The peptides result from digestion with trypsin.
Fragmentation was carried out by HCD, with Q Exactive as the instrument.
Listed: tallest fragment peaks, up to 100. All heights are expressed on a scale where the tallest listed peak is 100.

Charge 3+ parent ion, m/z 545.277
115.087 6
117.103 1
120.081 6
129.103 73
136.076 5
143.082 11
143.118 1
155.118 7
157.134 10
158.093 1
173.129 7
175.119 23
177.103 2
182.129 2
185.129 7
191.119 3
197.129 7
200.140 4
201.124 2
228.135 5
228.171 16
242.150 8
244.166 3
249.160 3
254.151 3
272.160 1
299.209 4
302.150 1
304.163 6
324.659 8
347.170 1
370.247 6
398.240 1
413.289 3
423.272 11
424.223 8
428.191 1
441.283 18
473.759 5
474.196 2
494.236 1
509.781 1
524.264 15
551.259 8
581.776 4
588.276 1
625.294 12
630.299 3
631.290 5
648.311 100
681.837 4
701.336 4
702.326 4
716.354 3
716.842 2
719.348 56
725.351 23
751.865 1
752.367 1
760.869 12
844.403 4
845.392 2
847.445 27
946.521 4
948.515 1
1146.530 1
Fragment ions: 725.35 [y13^2]; 175.12 [y1]; 524.26 [y9^2]; 625.29 [y11^2]; 760.87 [y14^2]; 157.13 [a2]; 185.13 [b2]; 304.16 [y2]; 681.84 [y12^2]; 581.78 [y10^2]; 254.15 [b3-H2O]; 244.17 [a3]; 716.84 [y13-NH3^2]; 158.09 [y1-NH3]; 272.16 [b3]; 752.37 [y14-H2O^2 iso1]; 751.87 [y14-H2O^2]
Likeliest peptide: IASLSDSVSNAREER [0.99]
Mods: none; Molecular formula: C65H112N22O27; Backbone bonds with an ion: 8 of 14; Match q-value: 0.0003; Observed mass: 1632.809 Da; Order not fixed by the main ion series: S7-E13